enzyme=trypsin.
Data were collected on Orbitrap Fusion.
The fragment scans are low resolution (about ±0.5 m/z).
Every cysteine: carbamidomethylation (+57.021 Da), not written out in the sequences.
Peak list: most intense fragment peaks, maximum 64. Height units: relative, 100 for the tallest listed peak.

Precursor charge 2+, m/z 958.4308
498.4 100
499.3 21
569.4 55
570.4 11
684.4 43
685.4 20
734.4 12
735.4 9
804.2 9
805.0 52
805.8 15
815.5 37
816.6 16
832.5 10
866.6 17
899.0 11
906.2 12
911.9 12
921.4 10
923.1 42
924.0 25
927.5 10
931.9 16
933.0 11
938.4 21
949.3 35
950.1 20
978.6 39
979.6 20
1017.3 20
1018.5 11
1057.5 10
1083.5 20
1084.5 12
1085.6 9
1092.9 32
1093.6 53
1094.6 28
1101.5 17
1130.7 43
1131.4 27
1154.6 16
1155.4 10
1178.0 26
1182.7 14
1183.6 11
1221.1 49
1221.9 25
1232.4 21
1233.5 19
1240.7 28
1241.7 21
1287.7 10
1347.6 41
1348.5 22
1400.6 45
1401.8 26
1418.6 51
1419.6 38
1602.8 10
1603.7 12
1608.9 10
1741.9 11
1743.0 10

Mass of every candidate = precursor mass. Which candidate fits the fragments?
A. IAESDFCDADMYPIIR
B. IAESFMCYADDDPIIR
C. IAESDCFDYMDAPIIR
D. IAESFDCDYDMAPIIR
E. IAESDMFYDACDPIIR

Choose C, IAESDCFDYMDAPIIR.

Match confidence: 99%
Explained peaks:
y4	498.4
y5	569.4
y6	684.4
y7	815.5
y8	978.6
y9	1093.6
y10	1240.7
y11	1400.6
y13	1602.8
y14^2	866.6
b8	938.4
b9	1101.5
b10	1232.4
b11	1347.6
b12	1418.6
b15	1741.9
b9-H2O	1083.5
prec-H2O^2	949.3
y4 isotope	499.3
y5 isotope	570.4
y6 isotope	685.4
y7 isotope	816.6
y8 isotope	979.6
b9-H2O isotope	1084.5
y9 isotope	1094.6
b10 isotope	1233.5
y10 isotope	1241.7
b11 isotope	1348.5
y11 isotope	1401.8
b12 isotope	1419.6
y13 isotope	1603.7
b15 isotope	1743.0